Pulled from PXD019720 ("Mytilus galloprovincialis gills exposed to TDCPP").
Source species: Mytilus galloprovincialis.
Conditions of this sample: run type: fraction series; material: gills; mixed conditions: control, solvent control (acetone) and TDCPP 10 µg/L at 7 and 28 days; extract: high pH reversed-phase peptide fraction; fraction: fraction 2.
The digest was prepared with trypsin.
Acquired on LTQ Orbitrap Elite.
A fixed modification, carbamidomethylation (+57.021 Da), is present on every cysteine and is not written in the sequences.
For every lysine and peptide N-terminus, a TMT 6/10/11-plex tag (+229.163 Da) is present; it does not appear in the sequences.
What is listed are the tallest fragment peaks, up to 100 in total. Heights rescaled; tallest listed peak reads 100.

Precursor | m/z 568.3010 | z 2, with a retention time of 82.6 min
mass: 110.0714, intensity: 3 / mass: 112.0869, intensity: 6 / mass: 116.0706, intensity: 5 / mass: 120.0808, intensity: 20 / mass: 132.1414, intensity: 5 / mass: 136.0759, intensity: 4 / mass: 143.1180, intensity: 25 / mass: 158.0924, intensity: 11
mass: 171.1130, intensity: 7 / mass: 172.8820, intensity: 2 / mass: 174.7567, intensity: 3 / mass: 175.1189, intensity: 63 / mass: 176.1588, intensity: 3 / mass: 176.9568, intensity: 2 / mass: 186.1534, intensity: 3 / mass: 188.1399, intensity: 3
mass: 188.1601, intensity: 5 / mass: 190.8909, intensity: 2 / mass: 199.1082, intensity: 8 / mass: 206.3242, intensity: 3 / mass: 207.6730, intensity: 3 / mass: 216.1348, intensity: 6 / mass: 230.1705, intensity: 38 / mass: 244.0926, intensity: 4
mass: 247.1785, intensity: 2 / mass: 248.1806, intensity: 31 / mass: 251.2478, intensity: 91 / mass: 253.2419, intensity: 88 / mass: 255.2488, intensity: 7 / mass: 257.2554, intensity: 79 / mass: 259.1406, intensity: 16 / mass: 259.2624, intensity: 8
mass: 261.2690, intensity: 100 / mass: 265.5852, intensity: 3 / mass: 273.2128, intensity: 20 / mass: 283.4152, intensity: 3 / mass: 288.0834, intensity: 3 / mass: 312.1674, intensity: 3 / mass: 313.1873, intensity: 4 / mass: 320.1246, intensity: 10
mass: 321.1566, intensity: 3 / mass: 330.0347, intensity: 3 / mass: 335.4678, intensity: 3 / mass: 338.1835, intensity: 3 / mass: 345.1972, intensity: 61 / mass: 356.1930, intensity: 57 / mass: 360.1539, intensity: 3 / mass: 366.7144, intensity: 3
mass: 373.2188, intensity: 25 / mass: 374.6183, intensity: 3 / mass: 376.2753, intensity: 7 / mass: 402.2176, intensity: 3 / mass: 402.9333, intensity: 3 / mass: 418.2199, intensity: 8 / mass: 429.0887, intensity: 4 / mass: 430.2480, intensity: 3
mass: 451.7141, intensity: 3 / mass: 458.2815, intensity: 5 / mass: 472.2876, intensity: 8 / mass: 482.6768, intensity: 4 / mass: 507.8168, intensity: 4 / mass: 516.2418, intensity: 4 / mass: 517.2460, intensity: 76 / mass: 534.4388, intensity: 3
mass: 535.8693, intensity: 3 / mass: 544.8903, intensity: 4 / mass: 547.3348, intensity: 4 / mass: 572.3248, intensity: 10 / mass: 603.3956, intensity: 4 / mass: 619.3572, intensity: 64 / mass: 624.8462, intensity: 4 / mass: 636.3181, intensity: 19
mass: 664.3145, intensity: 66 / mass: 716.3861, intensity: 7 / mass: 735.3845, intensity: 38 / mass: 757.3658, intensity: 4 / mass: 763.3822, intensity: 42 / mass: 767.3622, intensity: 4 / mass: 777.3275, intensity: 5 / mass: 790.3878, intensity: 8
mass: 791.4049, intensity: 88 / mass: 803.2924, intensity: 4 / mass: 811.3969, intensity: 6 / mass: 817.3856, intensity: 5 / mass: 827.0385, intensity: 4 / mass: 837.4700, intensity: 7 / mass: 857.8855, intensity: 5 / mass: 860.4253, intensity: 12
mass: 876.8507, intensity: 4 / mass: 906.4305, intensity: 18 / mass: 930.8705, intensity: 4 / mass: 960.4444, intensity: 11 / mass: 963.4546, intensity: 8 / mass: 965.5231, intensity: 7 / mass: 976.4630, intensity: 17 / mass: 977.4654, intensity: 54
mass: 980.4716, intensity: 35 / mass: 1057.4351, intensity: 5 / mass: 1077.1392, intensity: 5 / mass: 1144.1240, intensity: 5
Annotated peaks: y1 175.1189, y3 373.2188, y4 472.2876, y5 619.3572, y7 791.4049, b1 345.1972, b2 402.2176, b3 517.2460, b4 664.3145, b5 763.3822, y1-NH3 158.0924, y2-NH3 259.1406, y3-NH3 356.1930, a4 636.3181, a5 735.3845, int(GDF) 320.1246, imm(R-NH3) 112.0869, imm(F) 120.0808, cleaved tag 230.1705
Best match: N[Deamidated]GDFVPTR - 0.99
Mods: deamidation on N1
Chemical formula: C47[13C]4H79N12[15N]O16
Mass error: +0.2 ppm
Share of listed intensity explained: 45%
Protein's organism: Mytilus galloprovincialis
Stretches of unproven order: P6-T7